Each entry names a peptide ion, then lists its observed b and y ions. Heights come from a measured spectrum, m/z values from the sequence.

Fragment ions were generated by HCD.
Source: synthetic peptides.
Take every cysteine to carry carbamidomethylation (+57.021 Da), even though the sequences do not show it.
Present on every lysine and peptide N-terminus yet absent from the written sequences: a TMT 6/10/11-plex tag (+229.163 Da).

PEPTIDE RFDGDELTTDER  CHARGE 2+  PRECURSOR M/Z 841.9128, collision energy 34
175.119	23	y1+
304.162	100	y2+
386.271	7	b1+
419.188	3	y3+
475.232	1	b6++
520.236	1	y4+
531.775	2	b7++
533.340	1	b2+
582.298	1	b8++
621.284	1	y5+
648.367	25	b3+
690.336	6	b10++
734.368	4	y6+
754.857	6	b11++
820.415	27	b5+
863.411	16	y7+
949.458	4	b6+
1035.459	15	y9+
1062.542	1	b7+
1150.486	1	y10+
1264.637	1	b9+
1297.554	3	y11+
1379.664	20	b10+
1508.707	2	b11+

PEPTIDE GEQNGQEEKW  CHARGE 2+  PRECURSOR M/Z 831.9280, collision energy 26
287.192	6	b1+
416.234	18	b2+
544.293	18	b3+
562.355	35	y2+
658.336	18	b4+
691.398	24	y3+
729.883	100	b9++
820.440	18	y4+
843.416	12	b6+
972.458	29	b7+
1005.520	24	y6+
1101.501	35	b8+
1119.563	24	y7+
1247.622	18	y8+
1376.664	12	y9+

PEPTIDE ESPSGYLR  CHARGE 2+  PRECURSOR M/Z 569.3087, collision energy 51
175.119	100	y1+
288.203	9	y2+
359.213	62	b1+
446.245	75	b2+
451.266	3	y3+
508.288	7	y4+
543.298	3	b3+
595.320	6	y5+
630.330	30	b4+
687.351	38	b5+
692.373	8	y6+
779.405	9	y7+
850.414	2	b6+

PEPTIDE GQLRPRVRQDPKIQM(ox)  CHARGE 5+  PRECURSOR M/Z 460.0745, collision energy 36
166.053	36	y1+
287.192	10	b1+
294.112	5	y2+
313.201	5	b6+++
342.721	18	b4++
398.258	18	b8+++
415.250	23	b2+
440.944	21	b9+++
453.925	3	y9+++
479.286	100	b10+++
505.959	5	y10+++
511.637	3	b11+++
518.833	5	b7++
528.334	11	b3+
596.883	3	b8++
630.850	3	y8++
660.912	3	b9++
680.384	3	y9++
684.435	2	b4+
718.426	3	b10++
766.952	3	b11++
781.488	2	b5+

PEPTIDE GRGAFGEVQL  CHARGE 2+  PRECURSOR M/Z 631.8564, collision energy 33
132.102	4	y1+
260.160	13	y2+
359.229	2	y3+
359.714	4	b5++
388.224	4	b6++
443.293	3	b2+
452.746	65	b7++
502.280	32	b8++
566.309	100	b9++
571.351	1	b4+
692.361	3	y6+
718.420	1	b5+
775.441	2	b6+
904.484	30	b7+
1003.552	19	b8+
1131.611	3	b9+

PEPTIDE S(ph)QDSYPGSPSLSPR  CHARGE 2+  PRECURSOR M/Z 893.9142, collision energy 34
175.119	32	y1+
272.172	28	y2+
359.204	16	y3+
397.169	20	b1+
472.288	6	y4+
640.254	25	b3+
656.373	24	y6+
743.405	7	y7+
800.426	37	y8+
897.479	100	y9+
1060.542	19	y10+
1147.574	73	y11+
1262.601	15	y12+
1390.660	9	y13+

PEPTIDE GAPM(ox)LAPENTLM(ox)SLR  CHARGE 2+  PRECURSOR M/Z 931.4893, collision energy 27
175.119	15	y1+
287.192	13	b1+
288.203	4	y2+
358.229	100	b2+
375.235	4	y3+
455.282	3	b3+
522.270	2	y4+
602.317	6	b4+
635.354	2	y5+
715.401	11	b5+
736.402	1	y6+
752.879	12	y13++
786.438	37	b6+
850.445	6	y7+
1012.534	13	b8+
1076.541	18	y9+
1147.578	6	y10+
1504.750	7	y13+
1575.787	1	y14+

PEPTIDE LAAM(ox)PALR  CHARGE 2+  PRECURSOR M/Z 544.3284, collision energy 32
175.119	100	y1+
288.203	4	y2+
343.254	51	b1+
414.291	25	b2+
456.293	21	y4+
485.328	34	b3+
603.328	2	y5+
632.364	54	b4+
674.365	6	y6+
745.403	24	y7+
800.454	25	b6+
913.538	18	b7+

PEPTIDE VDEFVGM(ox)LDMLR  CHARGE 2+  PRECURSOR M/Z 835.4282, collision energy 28
175.119	36	y1+
329.239	30	b1+
419.243	100	y3+
444.266	68	b2+
534.270	5	y4+
573.308	26	b3+
647.354	6	y5+
720.377	16	b4+
819.445	39	b5+
851.411	16	y7+
876.466	10	b6+
950.480	6	y8+
1023.502	4	b7+
1097.548	10	y9+
1226.591	17	y10+
1251.613	33	b9+
1341.618	14	y11+
1382.653	5	b10+
1495.737	4	b11+

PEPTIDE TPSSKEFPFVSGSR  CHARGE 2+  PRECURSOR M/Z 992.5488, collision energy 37
175.119	25	y1+
262.151	4	y2+
319.172	7	y3+
331.218	83	b1+
406.204	15	y4+
515.303	9	b3+
602.335	4	b4+
618.355	10	b7++
666.882	5	b8++
735.401	11	y11++
740.416	17	b9++
749.394	39	y7+
789.950	11	b10++
827.444	100	y13++
833.466	6	b11++
861.977	3	b12++
896.462	45	y8+
905.493	18	b13++
959.593	10	b5+
1025.505	11	y9+
1088.635	23	b6+
1235.704	13	b7+
1382.763	4	y10+
1469.795	7	y11+
1653.880	43	y13+

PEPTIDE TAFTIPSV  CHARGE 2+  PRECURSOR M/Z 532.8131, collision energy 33
118.086	2	y1+
205.118	13	y2+
302.171	100	y3+
331.218	2	b1+
402.255	5	b2+
415.255	2	y4+
549.323	13	b3+
650.371	79	b4+
663.371	2	y6+
763.455	58	b5+
947.540	1	b7+

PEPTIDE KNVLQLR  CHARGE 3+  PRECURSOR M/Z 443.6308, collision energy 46
175.119	100	y1+
288.203	12	y2+
294.218	15	b1++
351.239	94	b2++
400.773	72	b3++
416.262	12	y3+
457.315	23	b4++
521.345	5	b5++
529.346	15	y4+
628.414	7	y5+
701.471	6	b2+
742.457	11	y6+
800.539	3	b3+

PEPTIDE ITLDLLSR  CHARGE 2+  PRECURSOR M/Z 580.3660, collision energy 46
175.119	44	y1+
262.151	9	y2+
343.254	20	b1+
375.235	5	y3+
444.302	18	b2+
488.319	54	y4+
557.386	9	b3+
603.346	5	y5+
672.413	100	b4+
716.430	3	y6+
785.497	14	b5+
817.478	9	y7+
898.581	1	b6+